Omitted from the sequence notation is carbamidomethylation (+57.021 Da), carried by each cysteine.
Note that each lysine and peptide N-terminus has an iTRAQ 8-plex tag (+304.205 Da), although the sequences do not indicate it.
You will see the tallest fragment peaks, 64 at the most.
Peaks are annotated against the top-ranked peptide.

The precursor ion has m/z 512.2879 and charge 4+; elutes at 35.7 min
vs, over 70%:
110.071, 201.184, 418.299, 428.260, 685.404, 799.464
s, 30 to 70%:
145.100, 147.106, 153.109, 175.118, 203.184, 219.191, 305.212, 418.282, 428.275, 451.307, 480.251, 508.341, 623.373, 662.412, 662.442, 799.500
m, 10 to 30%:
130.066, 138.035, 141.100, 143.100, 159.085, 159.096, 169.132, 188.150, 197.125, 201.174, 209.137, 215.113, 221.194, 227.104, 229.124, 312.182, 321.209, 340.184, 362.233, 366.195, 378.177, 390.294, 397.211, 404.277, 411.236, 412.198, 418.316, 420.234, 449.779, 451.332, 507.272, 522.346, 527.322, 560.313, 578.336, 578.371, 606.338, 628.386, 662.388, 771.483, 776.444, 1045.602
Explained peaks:
175.118  y1 +R
420.234  b1 +D
507.272  b2 +S
606.338  b3 +V
776.444  b5 +VA
215.113  y2-NH3
305.212  whole tag
Peptide call: DSVVALGGPSWTVQLGR (70%); IPFHVFFTEDGK with an M+1 precursor (15%); other (15%)
Another sequence also explains some of the peaks.
Measured neutral mass: 2045.122 Da

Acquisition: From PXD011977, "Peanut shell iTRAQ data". The analysed material came from Arachis hypogaea. Conditions of this sample: run type: fraction series; material: shell; extract: high-pH reversed-phase peptide fraction; itraq channels: mixed treatment conditions. Digestion protease: trypsin. Run on TripleTOF 5600.